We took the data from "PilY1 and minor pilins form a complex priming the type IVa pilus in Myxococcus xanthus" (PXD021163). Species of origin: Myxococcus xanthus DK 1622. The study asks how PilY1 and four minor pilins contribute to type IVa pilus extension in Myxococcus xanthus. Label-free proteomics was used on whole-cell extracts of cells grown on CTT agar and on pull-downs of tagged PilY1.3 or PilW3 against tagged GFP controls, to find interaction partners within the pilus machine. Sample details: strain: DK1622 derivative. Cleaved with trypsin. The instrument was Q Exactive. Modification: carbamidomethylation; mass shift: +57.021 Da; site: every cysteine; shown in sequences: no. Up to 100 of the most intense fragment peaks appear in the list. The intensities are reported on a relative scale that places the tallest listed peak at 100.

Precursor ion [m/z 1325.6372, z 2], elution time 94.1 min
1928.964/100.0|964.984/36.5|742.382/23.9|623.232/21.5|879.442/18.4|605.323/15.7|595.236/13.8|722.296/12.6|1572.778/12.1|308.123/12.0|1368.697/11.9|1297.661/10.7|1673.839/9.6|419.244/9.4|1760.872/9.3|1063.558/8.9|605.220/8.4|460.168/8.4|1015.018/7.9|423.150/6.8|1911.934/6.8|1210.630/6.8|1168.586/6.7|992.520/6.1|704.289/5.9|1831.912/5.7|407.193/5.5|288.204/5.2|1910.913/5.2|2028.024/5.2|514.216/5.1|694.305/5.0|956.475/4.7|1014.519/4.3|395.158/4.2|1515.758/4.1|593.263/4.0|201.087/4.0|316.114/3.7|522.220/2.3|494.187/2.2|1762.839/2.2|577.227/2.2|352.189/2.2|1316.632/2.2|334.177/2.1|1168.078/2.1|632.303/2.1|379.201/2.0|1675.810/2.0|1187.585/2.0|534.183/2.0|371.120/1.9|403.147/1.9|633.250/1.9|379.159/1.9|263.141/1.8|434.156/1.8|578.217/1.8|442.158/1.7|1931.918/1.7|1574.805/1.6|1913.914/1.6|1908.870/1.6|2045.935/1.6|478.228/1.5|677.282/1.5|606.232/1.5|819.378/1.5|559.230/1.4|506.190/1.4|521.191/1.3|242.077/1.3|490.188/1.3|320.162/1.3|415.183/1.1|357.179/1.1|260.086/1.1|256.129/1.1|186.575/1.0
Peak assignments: 288.204 y2 +LR | 419.244 y3 +M | 605.323 y4 +W | 742.382 y5 +H | 879.442 y6 +H | 992.520 y7 +L | 1063.558 y8 +A | 1210.630 y9 +F | 1297.661 y10 +S | 1368.697 y11 +A | 1515.758 y12 +F | 1572.778 y13 +G | 1673.839 y14 +T | 1760.872 y15 +S | 1831.912 y16 +A | 1928.964 y17 +P | 964.984 y17^2 | 2028.024 y18 +V | 1014.519 y18^2 | 1168.078 y21^2 +SGY | 201.087 b2 +AE | 316.114 b3 +D | 403.147 b4 +S | 460.168 b5 +G | 623.232 b6 +Y | 722.296 b7 +V | 1908.870 b19 | 2045.935 b20 +H | 1911.934 y17-NH3 | 956.475 y17-NH3^2 | 442.158 b5-H2O | 605.220 b6-H2O | 704.289 b7-H2O | 595.236 a6 | 694.305 a7 | 1316.632 parent-H2O^2 | 242.077 internal DSG-H2O | 256.129 internal PAS | 260.086 internal DSG | 263.141 internal YV | 308.123 internal SGY | 320.162 internal GYV | 357.179 internal PAST | 407.193 internal SGYV | 423.150 internal DSGY | 1015.018 y18^2 M+1
Peptide: AEDSGYVPASTGFASFALHHWMLR
Confidence: 0.90
Molecular formula: C121H172N32O34S | Backbone bonds with an ion: 21 of 23 | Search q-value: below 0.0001 | Protein match: Protein arginine N-methyltransferase domain-containing protein (MXAN_4412, Q1D440) | Location: 117-140 | Protein's organism: Myxococcus xanthus | Measured neutral mass: 2649.260 Da | Stretches of unproven order: A1-E2, L23-R24